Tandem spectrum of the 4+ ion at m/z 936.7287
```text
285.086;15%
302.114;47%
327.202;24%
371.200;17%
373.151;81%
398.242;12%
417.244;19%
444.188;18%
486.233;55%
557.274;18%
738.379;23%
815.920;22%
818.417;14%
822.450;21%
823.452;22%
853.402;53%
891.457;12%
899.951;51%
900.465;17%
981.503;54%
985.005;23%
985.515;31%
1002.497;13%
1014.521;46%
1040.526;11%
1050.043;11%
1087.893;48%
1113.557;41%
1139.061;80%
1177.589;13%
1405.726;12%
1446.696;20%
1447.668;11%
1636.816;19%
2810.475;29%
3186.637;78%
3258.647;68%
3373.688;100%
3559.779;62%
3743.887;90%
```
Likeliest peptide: LAWDAFTEGTKVAKEQGLYGAGQDLLKDSFSGNVK (confidence 90%)
PTMs: none; Calculated monoisotopic mass: 3742.8843 Da; Precursor error: +0.4 ppm; Explained intensity: 72%; Observed mass: 3742.886 Da; Order not shown by the fragments: L1-A2, F6-E8, G9-A13, E15-Q16, G17-L18, G20-L26, S29-S31, G32-K35
Fragment matches:
| m/z | ion |
|---|---|
| 302.114 | internal WD |
| 373.151 | internal AWD |
| 417.244 | y4+ |
| 444.188 | internal AWDA |
| 486.233 | b4+ |
| 557.274 | b5+ |
| 738.379 | y7+ |
| 815.920 | b15-NH3++ |
| 818.417 | y16++ |
| 853.402 | y8+ |
| 899.951 | y17++ |
| 981.503 | y9+ |
| 985.005 | y19++ |
| 985.515 | y19++ iso1 |
| 1040.526 | y20-NH3++ |
| 1113.557 | y21++ |
| 1139.061 | b22-NH3++ |
| 1177.589 | y22++ |
| 1405.726 | y27++ |
| 2810.475 | y27+ |
| 3258.647 | y31+ |
| 3373.688 | y32+ |
| 3559.779 | y33+ |
| 3743.887 | precursor+ |

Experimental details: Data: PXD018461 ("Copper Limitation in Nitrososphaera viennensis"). Material from Nitrososphaera viennensis EN76 was analysed. Sample conditions: strain: EN76; material: cells; treatment: copper limitation (TETA chelator); time: 13 days; extract: TRIzol protein extract. Peptides were generated by digestion with trypsin. The experiment used Q Exactive Plus as its mass spectrometer. Multiply charged fragments may be listed at their singly charged m/z, since the data were charge-deconvoluted.